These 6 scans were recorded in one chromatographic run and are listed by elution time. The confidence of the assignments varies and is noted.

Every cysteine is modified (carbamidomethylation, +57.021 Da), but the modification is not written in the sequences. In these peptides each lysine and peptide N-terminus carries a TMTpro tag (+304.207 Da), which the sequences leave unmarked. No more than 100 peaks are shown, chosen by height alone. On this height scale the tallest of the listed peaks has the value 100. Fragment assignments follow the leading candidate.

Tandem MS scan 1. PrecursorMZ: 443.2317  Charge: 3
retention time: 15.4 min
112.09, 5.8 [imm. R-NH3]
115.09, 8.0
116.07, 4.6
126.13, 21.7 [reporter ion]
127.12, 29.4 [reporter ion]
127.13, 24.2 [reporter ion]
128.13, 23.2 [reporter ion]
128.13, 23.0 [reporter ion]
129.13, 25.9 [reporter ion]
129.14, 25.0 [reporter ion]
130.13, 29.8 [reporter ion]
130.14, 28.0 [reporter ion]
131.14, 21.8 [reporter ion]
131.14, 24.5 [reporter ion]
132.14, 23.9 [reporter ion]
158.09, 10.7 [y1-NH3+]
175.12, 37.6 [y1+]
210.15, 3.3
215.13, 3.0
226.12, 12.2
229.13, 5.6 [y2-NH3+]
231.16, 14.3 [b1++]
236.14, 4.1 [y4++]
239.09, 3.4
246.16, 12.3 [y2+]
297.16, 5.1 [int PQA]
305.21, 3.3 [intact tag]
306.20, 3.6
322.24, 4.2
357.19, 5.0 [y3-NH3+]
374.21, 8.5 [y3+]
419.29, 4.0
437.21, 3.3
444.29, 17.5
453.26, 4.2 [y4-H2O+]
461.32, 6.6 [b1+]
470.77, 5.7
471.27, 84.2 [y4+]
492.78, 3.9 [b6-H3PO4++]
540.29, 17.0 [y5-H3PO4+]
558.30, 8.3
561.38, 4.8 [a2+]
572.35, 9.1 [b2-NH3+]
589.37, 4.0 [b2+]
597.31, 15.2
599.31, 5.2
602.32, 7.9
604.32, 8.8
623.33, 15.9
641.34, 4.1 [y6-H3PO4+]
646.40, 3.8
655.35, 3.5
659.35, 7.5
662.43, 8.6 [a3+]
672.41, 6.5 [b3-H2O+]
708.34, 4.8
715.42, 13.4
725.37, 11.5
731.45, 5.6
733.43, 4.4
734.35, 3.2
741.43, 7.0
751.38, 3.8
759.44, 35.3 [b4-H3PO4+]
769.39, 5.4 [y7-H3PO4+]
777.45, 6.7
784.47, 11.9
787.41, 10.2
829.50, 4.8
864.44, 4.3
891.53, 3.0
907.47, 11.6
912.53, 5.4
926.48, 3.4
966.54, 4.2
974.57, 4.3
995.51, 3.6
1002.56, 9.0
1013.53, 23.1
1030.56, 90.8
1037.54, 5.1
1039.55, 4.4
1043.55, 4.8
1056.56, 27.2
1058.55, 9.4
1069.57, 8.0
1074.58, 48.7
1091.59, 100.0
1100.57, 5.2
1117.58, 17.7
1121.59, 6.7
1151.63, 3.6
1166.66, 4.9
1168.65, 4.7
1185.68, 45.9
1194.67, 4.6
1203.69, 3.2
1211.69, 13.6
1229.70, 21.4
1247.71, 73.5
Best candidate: RQTS[+79.9663]PQAR
Assignment confidence: probable
Theoretical neutral mass: 1326.6730 Da; Precursor mass error: +0.2 ppm; Bond coverage: 6 of 7; Protein's organism: Mus musculus; Order not shown by the fragments: T3-S4

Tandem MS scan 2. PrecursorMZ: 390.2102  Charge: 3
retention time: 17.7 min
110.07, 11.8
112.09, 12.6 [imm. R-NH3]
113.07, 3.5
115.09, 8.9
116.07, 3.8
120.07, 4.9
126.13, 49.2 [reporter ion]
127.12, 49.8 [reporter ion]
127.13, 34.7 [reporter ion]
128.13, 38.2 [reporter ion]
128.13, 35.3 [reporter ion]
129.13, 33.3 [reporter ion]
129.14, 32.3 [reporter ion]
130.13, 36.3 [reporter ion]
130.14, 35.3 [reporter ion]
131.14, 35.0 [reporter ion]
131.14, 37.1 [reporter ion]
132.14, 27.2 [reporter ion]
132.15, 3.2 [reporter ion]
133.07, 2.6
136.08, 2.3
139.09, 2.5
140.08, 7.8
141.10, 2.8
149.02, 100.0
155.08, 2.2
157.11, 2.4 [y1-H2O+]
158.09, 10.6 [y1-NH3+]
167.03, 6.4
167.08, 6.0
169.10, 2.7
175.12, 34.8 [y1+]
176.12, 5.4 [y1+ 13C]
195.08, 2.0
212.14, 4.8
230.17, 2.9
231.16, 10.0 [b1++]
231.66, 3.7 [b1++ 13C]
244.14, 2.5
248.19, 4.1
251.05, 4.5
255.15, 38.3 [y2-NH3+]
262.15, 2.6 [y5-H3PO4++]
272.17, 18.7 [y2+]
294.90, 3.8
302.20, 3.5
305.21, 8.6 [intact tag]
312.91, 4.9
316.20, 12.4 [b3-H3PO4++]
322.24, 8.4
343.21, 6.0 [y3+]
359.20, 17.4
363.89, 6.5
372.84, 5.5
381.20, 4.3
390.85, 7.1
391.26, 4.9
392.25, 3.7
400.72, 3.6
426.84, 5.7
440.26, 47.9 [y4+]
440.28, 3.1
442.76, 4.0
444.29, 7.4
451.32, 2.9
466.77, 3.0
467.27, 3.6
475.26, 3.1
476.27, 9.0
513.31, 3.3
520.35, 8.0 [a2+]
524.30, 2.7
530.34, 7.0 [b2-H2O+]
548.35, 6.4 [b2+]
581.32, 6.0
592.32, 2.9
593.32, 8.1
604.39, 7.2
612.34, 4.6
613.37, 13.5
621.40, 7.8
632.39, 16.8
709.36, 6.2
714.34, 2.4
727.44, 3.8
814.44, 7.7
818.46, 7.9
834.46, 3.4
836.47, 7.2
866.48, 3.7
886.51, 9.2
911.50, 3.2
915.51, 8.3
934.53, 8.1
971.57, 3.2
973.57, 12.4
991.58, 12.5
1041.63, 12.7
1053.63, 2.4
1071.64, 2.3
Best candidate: RST[+79.9663]PAPR
Assignment confidence: secure
Theoretical neutral mass: 1167.6086 Da; Precursor mass error: +0.1 ppm; Bond coverage: 6 of 6; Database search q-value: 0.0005; Protein's organism: Mus musculus; Order not shown by the fragments: none

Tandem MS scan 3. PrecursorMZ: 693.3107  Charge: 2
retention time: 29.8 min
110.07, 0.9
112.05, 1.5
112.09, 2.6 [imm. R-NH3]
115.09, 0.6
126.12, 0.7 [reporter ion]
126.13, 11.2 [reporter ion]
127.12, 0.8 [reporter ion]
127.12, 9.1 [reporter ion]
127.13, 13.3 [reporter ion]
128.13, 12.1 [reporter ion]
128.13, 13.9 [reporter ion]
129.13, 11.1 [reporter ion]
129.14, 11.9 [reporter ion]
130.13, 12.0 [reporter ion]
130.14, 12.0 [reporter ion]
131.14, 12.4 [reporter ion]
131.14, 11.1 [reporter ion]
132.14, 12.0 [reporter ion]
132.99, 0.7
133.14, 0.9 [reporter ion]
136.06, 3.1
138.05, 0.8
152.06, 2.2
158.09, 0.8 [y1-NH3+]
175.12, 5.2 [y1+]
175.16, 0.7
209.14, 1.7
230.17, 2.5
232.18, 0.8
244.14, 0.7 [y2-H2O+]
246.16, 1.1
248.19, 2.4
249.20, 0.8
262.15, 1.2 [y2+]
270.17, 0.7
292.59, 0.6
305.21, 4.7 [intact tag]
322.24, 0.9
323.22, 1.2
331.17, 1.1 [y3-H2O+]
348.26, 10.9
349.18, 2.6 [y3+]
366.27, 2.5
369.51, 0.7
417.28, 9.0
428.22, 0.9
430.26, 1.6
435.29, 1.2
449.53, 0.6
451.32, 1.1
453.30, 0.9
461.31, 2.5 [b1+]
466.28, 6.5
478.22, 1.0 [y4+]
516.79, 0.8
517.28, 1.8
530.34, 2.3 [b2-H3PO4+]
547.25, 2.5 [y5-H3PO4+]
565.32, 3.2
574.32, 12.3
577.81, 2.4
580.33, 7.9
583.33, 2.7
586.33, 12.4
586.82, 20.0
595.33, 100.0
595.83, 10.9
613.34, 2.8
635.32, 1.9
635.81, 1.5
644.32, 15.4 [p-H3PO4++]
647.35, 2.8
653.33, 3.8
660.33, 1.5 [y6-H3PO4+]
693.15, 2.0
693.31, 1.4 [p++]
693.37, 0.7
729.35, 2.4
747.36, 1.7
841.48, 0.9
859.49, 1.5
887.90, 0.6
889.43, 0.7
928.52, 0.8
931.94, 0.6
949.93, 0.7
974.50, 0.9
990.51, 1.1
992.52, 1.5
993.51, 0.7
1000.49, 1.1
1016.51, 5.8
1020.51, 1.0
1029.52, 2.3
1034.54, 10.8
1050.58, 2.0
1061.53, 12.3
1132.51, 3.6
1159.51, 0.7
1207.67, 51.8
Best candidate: RS[+79.9663]IS[+79.9663]ESSR
Assignment confidence: uncertain
Other contenders: RS[+79.9663]ISES[+79.9663]SR (outside chance)
The site of the modification is ambiguous.
Protein's organism: Mus musculus

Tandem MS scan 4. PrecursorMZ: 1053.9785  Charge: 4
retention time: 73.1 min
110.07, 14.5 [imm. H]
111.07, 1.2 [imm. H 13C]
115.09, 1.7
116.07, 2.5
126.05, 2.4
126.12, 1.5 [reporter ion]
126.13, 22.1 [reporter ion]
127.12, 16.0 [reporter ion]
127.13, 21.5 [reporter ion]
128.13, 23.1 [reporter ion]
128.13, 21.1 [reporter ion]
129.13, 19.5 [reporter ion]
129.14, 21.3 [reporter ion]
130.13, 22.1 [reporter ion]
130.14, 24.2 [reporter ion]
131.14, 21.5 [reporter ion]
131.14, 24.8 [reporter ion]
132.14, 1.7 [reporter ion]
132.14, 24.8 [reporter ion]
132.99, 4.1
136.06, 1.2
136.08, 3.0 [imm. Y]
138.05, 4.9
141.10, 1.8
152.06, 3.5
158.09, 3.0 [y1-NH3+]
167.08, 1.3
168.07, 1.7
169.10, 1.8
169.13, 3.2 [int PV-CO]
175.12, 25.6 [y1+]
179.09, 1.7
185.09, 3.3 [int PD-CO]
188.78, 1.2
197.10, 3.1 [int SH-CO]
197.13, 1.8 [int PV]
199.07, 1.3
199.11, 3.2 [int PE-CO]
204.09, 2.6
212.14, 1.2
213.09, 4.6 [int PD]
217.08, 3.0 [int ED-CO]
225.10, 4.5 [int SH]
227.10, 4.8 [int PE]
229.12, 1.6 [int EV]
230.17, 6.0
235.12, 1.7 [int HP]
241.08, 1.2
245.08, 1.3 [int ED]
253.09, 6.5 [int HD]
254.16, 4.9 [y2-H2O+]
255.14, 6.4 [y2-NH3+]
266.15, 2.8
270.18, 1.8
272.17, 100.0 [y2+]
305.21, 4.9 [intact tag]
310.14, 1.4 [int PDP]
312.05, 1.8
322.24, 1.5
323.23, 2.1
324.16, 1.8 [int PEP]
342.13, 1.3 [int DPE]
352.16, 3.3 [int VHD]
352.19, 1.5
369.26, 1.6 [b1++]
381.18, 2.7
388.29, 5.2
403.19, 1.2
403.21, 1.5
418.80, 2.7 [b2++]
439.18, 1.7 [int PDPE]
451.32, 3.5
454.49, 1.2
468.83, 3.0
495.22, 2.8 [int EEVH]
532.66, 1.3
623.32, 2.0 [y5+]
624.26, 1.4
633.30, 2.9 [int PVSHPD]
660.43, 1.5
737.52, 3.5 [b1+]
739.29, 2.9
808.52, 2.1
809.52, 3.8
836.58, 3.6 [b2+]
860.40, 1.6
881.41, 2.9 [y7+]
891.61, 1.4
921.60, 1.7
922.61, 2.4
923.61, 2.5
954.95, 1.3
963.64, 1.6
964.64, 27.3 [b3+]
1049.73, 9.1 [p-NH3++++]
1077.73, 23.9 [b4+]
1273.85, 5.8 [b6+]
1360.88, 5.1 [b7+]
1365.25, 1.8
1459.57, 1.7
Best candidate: KVQIPVSHPDPEPVS[+79.9663]DNEDDSY[+79.9663]DEEVHDPR
Assignment confidence: outside chance
Other contenders: KVQIPVSHPDPEPVS[+79.9663]DNEDDS[+79.9663]YDEEVHDPR (outside chance); KVQIPVSHPDPEPVSDNEDDS[+79.9663]Y[+79.9663]DEEVHDPR (outside chance)
The site of the modification is ambiguous.
Protein's organism: Mus musculus

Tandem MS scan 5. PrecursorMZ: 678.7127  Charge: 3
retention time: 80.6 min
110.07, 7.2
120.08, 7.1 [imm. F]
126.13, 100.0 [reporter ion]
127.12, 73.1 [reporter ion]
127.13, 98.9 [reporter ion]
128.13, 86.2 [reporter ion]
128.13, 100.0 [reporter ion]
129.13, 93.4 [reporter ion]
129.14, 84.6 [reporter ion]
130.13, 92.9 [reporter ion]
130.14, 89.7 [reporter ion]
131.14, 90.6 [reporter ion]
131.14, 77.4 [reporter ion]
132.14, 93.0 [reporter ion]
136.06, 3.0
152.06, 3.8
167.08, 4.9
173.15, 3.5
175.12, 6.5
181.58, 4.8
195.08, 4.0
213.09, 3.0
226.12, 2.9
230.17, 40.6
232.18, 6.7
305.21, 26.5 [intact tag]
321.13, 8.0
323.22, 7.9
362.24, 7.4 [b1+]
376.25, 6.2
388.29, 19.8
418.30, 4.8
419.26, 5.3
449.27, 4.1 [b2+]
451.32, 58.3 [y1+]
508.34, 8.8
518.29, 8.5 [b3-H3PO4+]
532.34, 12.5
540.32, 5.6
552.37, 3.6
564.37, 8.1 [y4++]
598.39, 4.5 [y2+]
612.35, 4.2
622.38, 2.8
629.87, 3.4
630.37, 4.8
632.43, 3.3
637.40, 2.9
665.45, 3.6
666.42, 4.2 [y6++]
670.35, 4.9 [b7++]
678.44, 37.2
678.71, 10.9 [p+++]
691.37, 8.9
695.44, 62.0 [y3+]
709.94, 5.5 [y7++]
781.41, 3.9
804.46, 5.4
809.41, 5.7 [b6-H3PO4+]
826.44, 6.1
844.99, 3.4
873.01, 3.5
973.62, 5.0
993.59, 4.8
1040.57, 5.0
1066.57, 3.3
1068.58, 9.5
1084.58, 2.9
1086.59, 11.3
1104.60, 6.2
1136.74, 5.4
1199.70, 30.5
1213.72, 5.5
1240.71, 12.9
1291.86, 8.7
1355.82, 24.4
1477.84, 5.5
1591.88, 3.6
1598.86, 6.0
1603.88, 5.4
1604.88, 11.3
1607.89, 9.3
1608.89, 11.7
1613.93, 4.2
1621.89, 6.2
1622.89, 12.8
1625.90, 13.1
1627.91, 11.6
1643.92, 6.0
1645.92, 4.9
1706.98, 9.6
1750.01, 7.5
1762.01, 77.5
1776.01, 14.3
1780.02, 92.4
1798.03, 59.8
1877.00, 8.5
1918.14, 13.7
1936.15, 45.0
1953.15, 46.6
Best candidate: GSS[+79.9663]SGFKPFK
Assignment confidence: uncertain
Other contenders: GSSS[+79.9663]GFKPFK (uncertain)
The site of the modification is ambiguous.
Protein's organism: Mus musculus

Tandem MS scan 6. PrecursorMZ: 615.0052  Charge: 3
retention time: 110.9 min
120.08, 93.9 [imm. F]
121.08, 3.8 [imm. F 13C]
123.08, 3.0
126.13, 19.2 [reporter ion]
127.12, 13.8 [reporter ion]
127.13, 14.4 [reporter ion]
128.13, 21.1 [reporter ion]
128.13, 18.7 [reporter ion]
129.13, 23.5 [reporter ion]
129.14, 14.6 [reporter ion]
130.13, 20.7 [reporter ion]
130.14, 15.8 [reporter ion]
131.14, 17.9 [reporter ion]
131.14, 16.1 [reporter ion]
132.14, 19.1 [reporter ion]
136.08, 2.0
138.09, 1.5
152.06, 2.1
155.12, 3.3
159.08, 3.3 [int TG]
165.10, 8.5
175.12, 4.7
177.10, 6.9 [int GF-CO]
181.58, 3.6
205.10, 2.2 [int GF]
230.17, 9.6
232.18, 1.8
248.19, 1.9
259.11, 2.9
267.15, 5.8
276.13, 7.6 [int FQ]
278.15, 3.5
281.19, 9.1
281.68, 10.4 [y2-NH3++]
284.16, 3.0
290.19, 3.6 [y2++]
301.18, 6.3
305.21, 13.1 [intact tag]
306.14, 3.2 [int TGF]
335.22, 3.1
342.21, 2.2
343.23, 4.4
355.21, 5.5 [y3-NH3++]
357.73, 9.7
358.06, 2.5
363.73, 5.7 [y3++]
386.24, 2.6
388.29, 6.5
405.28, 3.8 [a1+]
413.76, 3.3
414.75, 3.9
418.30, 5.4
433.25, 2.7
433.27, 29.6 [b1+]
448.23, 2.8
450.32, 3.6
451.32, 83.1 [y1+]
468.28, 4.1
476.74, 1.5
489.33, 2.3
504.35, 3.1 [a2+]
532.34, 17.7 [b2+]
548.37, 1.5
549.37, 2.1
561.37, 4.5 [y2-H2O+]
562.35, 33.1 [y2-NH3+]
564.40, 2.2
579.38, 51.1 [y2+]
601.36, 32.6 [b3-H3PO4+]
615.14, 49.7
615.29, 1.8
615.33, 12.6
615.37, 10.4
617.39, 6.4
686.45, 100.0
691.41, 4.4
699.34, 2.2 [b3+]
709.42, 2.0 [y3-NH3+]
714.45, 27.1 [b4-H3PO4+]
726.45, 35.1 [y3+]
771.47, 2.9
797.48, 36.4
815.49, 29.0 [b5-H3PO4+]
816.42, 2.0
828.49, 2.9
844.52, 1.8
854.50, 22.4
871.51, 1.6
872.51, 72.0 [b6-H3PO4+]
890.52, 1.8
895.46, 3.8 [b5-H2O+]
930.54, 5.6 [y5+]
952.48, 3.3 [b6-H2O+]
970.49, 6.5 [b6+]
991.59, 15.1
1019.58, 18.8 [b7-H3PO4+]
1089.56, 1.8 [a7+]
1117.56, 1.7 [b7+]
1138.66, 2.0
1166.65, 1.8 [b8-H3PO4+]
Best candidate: QVS[+79.9663]ITGFFQK
Assignment confidence: secure
Theoretical neutral mass: 1841.9938 Da; Precursor mass error: -0.0 ppm; Bond coverage: 8 of 9; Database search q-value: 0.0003; Protein's organism: Mus musculus; Order not shown by the fragments: I4-T5

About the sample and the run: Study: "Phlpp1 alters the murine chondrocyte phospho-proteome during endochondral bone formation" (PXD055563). Organism of origin: Mus musculus. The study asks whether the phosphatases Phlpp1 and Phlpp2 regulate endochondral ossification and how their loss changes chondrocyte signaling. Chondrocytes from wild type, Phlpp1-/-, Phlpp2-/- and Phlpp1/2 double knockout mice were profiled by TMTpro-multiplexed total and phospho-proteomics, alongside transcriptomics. Recorded for this sample: material: chondrocytes; extract: phosphopeptide enriched (Fe-NTA); fraction: 12. The peptides result from digestion with trypsin. Measured on Orbitrap Fusion Lumos.